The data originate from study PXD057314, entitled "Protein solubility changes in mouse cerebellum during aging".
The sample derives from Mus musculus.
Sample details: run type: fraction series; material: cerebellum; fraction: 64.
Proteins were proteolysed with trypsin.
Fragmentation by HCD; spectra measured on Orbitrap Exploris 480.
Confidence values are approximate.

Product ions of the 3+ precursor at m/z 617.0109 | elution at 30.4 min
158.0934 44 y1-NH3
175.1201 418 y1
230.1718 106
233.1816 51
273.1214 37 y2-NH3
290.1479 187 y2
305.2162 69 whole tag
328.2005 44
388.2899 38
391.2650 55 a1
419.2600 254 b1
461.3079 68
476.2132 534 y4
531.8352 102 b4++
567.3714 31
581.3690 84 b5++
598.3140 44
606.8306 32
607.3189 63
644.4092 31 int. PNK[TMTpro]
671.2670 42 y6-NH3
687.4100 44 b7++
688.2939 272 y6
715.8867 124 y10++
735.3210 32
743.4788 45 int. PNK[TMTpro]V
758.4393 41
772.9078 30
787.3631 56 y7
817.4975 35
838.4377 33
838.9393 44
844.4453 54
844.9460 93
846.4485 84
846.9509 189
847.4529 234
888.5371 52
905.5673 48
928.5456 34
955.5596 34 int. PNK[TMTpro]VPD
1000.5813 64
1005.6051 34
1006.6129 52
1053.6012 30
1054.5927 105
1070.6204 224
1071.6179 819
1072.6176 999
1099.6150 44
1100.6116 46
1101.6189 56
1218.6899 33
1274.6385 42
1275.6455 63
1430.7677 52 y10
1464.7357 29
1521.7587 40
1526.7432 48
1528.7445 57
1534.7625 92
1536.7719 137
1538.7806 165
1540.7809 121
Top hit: [TMTpro]-NPNK[TMTpro]VPDGEDR 99%
Mods: a TMTpro tag on the N-terminus and a TMTpro tag on K4 | Calculated mass: 1847.9987 Da | Precursor mass error: +6.6 ppm | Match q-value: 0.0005 | From protein: Reticulon-3 (Rtn3, Q9ES97) | Location: 188-198 | Organism: Mus musculus | Residues the ladder does not order: P2-K4, P6-D7, G8-E9